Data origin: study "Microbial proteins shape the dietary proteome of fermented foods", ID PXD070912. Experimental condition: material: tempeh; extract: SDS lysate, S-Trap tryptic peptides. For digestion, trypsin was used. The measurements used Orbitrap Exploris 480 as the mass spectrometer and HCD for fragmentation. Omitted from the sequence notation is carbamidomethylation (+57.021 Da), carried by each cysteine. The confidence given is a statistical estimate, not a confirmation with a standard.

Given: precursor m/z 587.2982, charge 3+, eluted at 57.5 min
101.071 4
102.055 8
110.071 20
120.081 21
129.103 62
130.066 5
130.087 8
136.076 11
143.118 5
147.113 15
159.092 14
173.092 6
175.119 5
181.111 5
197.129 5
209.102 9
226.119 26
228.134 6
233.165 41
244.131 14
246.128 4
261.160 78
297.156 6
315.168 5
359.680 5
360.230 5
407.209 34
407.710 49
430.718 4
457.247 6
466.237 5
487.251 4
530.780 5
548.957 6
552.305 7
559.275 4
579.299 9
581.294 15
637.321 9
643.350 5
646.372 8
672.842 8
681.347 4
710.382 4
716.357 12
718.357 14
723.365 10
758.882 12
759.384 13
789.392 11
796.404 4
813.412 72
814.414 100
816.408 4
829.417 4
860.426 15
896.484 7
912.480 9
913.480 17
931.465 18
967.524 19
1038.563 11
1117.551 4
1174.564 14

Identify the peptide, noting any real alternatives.
DKATAVGWAAAHFSAEK
Conf.: 0.99
Close rivals: none

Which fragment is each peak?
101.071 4 ?
102.055 8 Imm-E
110.071 20 Imm-H
120.081 21 Imm-F
129.103 62 y1-H2O
130.066 5 y2-NH3++
130.087 8 y1-NH3
136.076 11 ?
143.118 5 ?
147.113 15 y1
159.092 14 Imm-W
173.092 6 internal-AT
175.119 5 ?
181.111 5 ?
197.129 5 ?
209.102 9 y4-NH3++
226.119 26 b2-H2O
228.134 6 internal-AVG
233.165 41 ?
244.131 14 b2
246.128 4 ?
261.160 78 ?
297.156 6 b3-H2O
315.168 5 b3
359.680 5 y6++
360.230 5 ?
407.209 34 ?
407.710 49 ?
430.718 4 y8++
457.247 6 ?
466.237 5 y9++
487.251 4 b5
530.780 5 ?
548.957 6 y16+++
552.305 7 ?
559.275 4 y10++
579.299 9 ?
581.294 15 y5
637.321 9 y12++
643.350 5 b7
646.372 8 ?
672.842 8 y13++
681.347 4 ?
710.382 4 ?
716.357 12 ?
718.357 14 y6
723.365 10 y14++
758.882 12 y15++
759.384 13 y15++ iso1
789.392 11 y7
796.404 4 ?
813.412 72 ?
814.414 100 y16-NH3++
816.408 4 ?
829.417 4 b8
860.426 15 y8
896.484 7 ?
912.480 9 ?
913.480 17 ?
931.465 18 y9
967.524 19 ?
1038.563 11 ?
1117.551 4 y10
1174.564 14 y11
Likely also present: FLVPPQESQK (2+), giving 261.16 b2 | 360.23 b3 | 716.36 y6 | 813.41 y7 | 912.48 y8